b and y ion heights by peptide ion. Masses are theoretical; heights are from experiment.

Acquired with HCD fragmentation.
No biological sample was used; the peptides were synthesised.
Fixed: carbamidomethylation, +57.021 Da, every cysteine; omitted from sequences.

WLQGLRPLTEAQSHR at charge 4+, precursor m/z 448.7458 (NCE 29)
'156.593': 20 "y2^2"; '175.119': 160 "y1"; '200.109': 80 "y3^2"; '264.138': 50 "y4^2"; '299.656': 140 "y5^2"
'300.171': 120 "b2"; '312.178': 140 "y2"; '364.178': 30 "y6^2"; '399.210': 629 "y3"; '414.702': 40 "y7^2"
'428.229': 10 "b3"; '455.585': 140 "y12^3"; '498.271': 130 "y13^3"; '519.770': 60 "y9^2"; '527.268': 380 "y4"
'535.966': 150 "y14^3"; '539.955': 10 "b14^3"; '597.821': 60 "y10^2"; '598.306': 340 "y5"; '633.354': 60 "b11^2"
'654.363': 70 "y11^2"; '682.873': 999 "y12^2"; '727.348': 130 "y6"; '746.903': 320 "y13^2"; '828.396': 60 "y7"
'1038.533': 10 "y9"

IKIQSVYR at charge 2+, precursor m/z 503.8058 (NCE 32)
'175.119': 130 "y1"; '242.186': 130 "b2"; '338.182': 20 "y2"; '355.270': 80 "b3"; '437.251': 30 "y3"
'447.264': 310 "y7^2"; '524.283': 190 "y4"; '652.341': 549 "y5"; '765.425': 999 "y6"

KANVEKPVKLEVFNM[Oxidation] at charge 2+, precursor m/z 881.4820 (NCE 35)
'166.053': 849 "y1"; '200.139': 100 "b2"; '280.096': 999 "y2"; '314.182': 260 "b3"; '413.251': 360 "b4"
'427.165': 340 "y3"; '497.806': 80 "b9^2"; '526.233': 80 "y4"; '542.293': 400 "b5"; '554.348': 70 "b10^2"
'618.869': 370 "b11^2"; '655.276': 30 "y5"; '668.403': 430 "b12^2"; '670.388': 669 "b6"; '741.938': 200 "b13^2"
'767.441': 60 "b7"; '781.916': 50 "y13^2"; '798.959': 170 "b14^2"; '866.509': 200 "b8"; '896.455': 80 "y7"
'994.604': 90 "b9"; '1092.576': 210 "y9"; '1107.688': 90 "b10"; '1220.671': 50 "y10"; '1236.731': 150 "b11"
'1335.799': 150 "b12"; '1349.713': 60 "y11"; '1482.868': 50 "b13"

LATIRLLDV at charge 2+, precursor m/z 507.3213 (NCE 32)
'118.086': 170 "y1"; '185.128': 330 "b2"; '233.113': 190 "y2"; '286.176': 80 "b3"; '555.361': 100 "b5"
'615.382': 120 "y5"; '668.445': 100 "b6"; '728.466': 210 "y6"; '781.529': 150 "b7"; '829.514': 999 "y7"
'896.556': 140 "b8"; '900.551': 490 "y8"

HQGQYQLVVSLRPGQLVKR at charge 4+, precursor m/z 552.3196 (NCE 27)
'175.119': 30 "y1"; '266.125': 10 "b2"; '307.638': 50 "b5^2"; '371.667': 130 "b6^2"; '418.266': 50 "y11^3"
'428.209': 140 "b7^2"; '451.205': 150 "b4"; '451.289': 50 "y12^3"; '477.743': 40 "b8^2"; '488.984': 10 "y13^3"
'533.846': 60 "y9^2"; '577.362': 400 "y10^2"; '614.268': 100 "b5"; '626.896': 999 "y11^2"; '676.430': 579 "y12^2"
'732.972': 360 "y13^2"; '742.327': 220 "b6"; '797.002': 40 "y14^2"; '797.499': 40 "y7"; '855.411': 200 "b7"
'954.479': 50 "b8"